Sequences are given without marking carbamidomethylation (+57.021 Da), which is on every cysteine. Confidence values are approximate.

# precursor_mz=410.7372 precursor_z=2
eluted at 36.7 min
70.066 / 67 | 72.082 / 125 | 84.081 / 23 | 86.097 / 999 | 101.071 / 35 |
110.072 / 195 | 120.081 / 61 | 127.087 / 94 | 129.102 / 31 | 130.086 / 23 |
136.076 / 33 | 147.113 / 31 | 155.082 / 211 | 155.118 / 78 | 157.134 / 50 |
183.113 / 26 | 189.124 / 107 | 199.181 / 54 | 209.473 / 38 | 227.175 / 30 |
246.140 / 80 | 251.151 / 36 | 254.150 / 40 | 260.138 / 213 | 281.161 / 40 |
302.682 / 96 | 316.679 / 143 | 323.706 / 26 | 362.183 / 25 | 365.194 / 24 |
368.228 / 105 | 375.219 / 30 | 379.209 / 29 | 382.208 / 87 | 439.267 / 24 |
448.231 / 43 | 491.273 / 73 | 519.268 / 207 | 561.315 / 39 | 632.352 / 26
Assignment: [Delta:H(2)C(2)]-AGVQHLLG
Certainty: very likely, 85%
Matched intensity: 76%
Bond coverage: 5 of 7
Protein match: Malate dehydrogenase (mdh, Q0K8F5)
Residues: 320-327
Protein's organism: Cupriavidus necator
Residues the ladder does not order: A1-G2, L7-G8
Peaks accounted for:
86.097,Imm-L/I
260.138,b(5)++
155.082,b(2)
519.268,b(5)
110.072,Imm-H
316.679,b(6)++
72.082,Imm-V
189.124,y(2)
127.087,a(2)
382.208,b(4)
491.273,a(5)
70.066,a(1)
199.181,internal LL-CO
254.150,b(3)
251.151,internal HL
101.071,Imm-Q
227.175,internal LL
379.209,internal QHL
632.352,b(6)
439.267,y(4)
365.194,internal VQH

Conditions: The sample was taken from Cupriavidus necator H16. Sample conditions: strain: H16 (DSM 428); genome: GCA_000009285.2; material: whole cells; setting: chemostat steady state; medium: minimal medium, ammonium limitation (fructose carbon source); dilution rate: 0.20 per hour. Digestion protease: trypsin. MS/MS on Q Exactive HF, fragmentation by HCD.